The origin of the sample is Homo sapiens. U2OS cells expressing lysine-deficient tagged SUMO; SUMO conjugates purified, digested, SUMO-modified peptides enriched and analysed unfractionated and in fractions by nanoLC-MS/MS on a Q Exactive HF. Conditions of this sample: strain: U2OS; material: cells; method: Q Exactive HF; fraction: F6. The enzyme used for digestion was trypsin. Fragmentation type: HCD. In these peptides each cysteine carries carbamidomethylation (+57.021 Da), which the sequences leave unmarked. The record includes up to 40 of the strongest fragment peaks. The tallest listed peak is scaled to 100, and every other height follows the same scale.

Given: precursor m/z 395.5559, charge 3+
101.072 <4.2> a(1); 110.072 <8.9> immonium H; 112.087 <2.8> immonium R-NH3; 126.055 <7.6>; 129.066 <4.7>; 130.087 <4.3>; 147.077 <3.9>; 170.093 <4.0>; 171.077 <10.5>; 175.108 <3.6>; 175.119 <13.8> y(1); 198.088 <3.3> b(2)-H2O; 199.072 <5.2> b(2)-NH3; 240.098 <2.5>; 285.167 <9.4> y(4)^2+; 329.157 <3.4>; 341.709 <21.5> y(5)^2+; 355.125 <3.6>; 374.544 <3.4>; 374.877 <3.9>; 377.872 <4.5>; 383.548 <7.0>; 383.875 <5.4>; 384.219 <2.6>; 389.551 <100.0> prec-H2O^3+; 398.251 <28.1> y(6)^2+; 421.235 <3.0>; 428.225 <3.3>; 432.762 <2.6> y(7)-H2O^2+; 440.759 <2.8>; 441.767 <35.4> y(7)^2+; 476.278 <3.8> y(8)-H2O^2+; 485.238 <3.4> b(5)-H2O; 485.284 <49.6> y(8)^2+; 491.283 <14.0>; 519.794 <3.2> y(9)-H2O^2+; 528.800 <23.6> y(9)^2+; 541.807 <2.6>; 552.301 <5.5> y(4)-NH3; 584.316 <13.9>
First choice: QSSSLITHRR (probable); else QSSSLTLHRR (outside chance)
Modifications: none; Formula: C48H85N19O16; Calculated mass: 1183.6422 Da; Error: +3.1 ppm; Explained intensity: 74%; Bonds covered: 7 of 9; Protein: Zinc finger protein 256 (ZNF256, Q9Y2P7)